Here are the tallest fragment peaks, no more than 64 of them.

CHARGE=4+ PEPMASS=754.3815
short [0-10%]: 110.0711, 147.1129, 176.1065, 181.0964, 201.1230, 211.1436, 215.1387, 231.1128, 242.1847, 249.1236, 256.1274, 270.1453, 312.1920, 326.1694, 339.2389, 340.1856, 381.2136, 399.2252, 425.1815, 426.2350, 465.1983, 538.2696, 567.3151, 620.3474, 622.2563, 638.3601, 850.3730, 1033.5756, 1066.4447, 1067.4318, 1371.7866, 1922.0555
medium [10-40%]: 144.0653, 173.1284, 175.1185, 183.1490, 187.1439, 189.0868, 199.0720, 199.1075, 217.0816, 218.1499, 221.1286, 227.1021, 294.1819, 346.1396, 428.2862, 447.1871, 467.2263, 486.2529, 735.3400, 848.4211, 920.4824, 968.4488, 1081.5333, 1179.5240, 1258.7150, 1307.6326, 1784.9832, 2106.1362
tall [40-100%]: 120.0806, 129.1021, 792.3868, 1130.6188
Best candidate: DTFTIDTDPSHNEGIIKPIKPLDYER
Reliability: confident, 99%
Alternatives: n/a
Molecular formula: C134H208N34O45
Monoisotopic mass: 3013.5033 Da
Measured neutral mass: 3013.497 Da
Residues whose order the peaks leave open: D1-T2, F3-T4, I5-D8, P9-S10, N12-I15, P21-D23, Y24-E25
Assignments: immonium H = 110.0711 | immonium F = 120.0806 | y1 = 175.1185 | internal PI-CO = 183.1490 | internal TI-CO = 187.1439 | a2 = 189.0868 | b2-H2O = 199.0720 | internal PI = 211.1436 | internal TI = 215.1387 | b2 = 217.0816 | internal TF-CO = 221.1286 | internal TF-H2O = 231.1128 | internal IK = 242.1847 | internal TF = 249.1236 | internal PLD = 326.1694 | internal IKP = 339.2389 | b3-H2O = 346.1396 | b4-H2O = 447.1871 | b4 = 465.1983 | y3 = 467.2263 | internal PSHNEG = 622.2563 | y6 = 792.3868 | y7 = 920.4824 | y8 = 1033.5756 | y9 = 1130.6188 | y10 = 1258.7150 | y11 = 1371.7866 | y15 = 1784.9832 | y16 = 1922.0555 | y18 = 2106.1362

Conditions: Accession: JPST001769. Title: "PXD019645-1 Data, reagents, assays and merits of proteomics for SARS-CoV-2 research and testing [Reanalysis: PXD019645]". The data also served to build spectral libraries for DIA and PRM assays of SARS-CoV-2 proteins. Proteolytic enzyme: trypsin. The spectra were recorded on Orbitrap Fusion Lumos.